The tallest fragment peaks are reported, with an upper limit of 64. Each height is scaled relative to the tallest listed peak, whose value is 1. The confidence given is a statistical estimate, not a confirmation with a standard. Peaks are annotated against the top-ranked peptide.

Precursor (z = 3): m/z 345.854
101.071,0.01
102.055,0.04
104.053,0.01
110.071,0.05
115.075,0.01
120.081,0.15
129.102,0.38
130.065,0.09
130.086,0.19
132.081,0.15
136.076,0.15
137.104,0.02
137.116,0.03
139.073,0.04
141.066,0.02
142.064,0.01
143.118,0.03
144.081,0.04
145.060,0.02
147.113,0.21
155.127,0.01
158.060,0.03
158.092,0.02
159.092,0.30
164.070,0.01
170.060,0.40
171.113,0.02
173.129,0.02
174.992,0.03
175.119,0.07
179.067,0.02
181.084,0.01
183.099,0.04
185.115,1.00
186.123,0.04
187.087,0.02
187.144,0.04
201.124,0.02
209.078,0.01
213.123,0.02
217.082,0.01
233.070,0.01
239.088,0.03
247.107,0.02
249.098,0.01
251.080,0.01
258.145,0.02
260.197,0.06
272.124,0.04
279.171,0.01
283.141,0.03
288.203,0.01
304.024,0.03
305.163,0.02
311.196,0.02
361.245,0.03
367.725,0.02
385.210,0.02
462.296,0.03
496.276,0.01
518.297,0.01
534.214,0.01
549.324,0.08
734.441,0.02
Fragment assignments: y1 +K (147.113), y2 +I (260.197), y3 +T (361.245), y4 +T (462.296), y5 +S (549.324), y7 +GK (734.441), y7^2 (367.725), y1-H2O (129.102), y1-NH3 (130.086), imm. W (159.092)
Assignment: WDGKSTTIK
Est. probability: 99%
Modifications: none
Formula: C46H74N12O15
Share of listed intensity explained: 30%
From protein: Fatty acid-binding protein, adipocyte (FABP4, P15090)
Residues: 98-106
Taxon: Homo sapiens
Measured neutral mass: 1034.540 Da

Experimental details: Species of origin: Homo sapiens. Experimental condition: material: breast tumour tissue (FFPE) spiked with super-SILAC mix. Protease for the digest: trypsin. Fragmentation used: HCD.